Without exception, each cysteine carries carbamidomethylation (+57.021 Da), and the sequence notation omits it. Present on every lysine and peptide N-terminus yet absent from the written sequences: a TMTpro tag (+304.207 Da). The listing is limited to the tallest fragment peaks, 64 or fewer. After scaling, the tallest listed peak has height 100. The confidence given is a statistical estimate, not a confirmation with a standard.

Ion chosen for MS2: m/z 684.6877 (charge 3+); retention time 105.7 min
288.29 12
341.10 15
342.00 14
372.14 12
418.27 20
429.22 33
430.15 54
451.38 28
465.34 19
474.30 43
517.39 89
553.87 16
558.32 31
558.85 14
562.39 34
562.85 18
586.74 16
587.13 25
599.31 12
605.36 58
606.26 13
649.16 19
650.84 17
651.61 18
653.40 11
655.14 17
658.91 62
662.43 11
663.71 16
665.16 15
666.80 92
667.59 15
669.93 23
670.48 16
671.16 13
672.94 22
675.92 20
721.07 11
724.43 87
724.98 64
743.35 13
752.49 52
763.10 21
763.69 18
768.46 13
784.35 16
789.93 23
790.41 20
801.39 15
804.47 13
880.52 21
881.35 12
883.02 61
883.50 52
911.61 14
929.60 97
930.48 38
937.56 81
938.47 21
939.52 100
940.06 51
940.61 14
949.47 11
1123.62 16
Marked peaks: y2 +LR (288.29), y4 +DA (474.30), y5 +M (605.36), y6 +F (752.49), y7 +Q (880.52), y8 +G (937.56), y9 +W (1123.62), y9^2 (562.39), y13^2 (768.46), b1 +I (418.27), b2 +V (517.39), b6 (929.60), b7^2 +W (558.32), b8^2 +G (587.13), b9^2 +Q (650.84), b10^2 +F (724.43), b11^2 +M (789.93), b13^2 +DA (883.02), b14^2 +L (939.52), b6-H2O (911.61), y5 M+1 (606.26), y7 M+1 (881.35), b6 M+1 (930.48), y8 M+1 (938.47)
Likeliest peptide: IVPEGEWGQFMDALR
Certainty: 0.99
Chemical formula: C87[13C]7H143N21[15N]2O26S | Mass error: -2.8 ppm | Source protein: RNA cytosine C(5)-methyltransferase NSUN2 (NSUN2, Q08J23) | Location: 57-71 | Precursor neutral mass: 2051.041 Da

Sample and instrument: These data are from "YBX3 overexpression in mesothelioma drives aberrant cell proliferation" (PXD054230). The sample analysed here came from Homo sapiens. Sample details: material: cultured cells; extract: OOPS interface (RNA-bound proteins); mixed conditions: mesothelioma patient-derived cell lines 7T, 8T, 13T and healthy primary control cells. Proteolytic enzyme: trypsin. Which instrument and fragmentation? Orbitrap Fusion Lumos and CID. Fragments were measured at unit resolution, so match them within 0.5 m/z.